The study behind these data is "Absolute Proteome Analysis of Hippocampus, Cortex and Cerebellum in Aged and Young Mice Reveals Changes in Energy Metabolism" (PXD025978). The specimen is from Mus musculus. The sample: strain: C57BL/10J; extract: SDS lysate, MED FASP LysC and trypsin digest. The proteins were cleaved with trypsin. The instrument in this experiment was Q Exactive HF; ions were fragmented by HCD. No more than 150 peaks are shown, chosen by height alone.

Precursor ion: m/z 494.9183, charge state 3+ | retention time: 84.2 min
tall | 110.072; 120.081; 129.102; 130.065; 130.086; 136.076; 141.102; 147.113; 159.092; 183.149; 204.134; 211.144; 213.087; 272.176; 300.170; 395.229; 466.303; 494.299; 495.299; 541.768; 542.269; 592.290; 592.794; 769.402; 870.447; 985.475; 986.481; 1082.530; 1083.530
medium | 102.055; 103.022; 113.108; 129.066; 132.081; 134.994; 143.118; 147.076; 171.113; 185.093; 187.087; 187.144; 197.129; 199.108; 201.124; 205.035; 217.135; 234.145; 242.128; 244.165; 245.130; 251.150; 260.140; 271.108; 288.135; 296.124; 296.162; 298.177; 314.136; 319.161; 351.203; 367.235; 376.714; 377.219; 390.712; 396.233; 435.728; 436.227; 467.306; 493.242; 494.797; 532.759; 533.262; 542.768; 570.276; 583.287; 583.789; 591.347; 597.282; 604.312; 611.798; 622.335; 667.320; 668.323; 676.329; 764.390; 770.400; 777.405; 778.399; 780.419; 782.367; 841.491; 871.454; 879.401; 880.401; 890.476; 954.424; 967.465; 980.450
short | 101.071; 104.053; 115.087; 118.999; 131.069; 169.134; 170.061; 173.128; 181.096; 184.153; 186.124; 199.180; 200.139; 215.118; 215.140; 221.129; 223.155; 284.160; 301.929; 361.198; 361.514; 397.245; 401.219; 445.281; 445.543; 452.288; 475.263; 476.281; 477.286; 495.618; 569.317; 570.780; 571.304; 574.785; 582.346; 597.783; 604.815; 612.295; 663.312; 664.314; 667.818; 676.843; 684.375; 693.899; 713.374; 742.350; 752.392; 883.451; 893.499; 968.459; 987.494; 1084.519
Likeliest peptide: IWTPDTFFRN[+0.9840]GK (confidence 0.99)
Mass error: +1.9 ppm | Matched intensity: 43% | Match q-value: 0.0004 | Precursor neutral mass: 1481.733 Da | Order not shown by the fragments: I1-W2
Matched peaks:
y9(2+) 541.768
y9(2+)+i 542.269
y10(2+) 592.290
a2 272.176
y2 204.134
y9 1082.530
y7 870.447
W immonium 159.092
F immonium 120.081
y1-H2O 129.102
y8 985.475
y1 147.113
b2 300.170
y10(2+)+i 592.794
y6 769.402
y8+i 986.481
y1-NH3 130.086
y9+i 1083.530
y5 622.335
y7+i 871.454
y7(2+) 435.728
TPD internal 314.136
y9-H2O(2+) 532.759
y9(2+)+2i 542.768
y8(2+) 493.242
y10-H2O(2+) 583.287
y6+i 770.400
y11-H2O(2+) 676.329
y7(2+)+i 436.227
y9-H2O(2+)+i 533.262
TPD-H2O internal 296.124
y8-H2O 967.465
y10-H2O(2+)+i 583.789
y3 319.161
y4 475.263
y2-H2O 186.124
y9(3+) 361.514
b3 401.219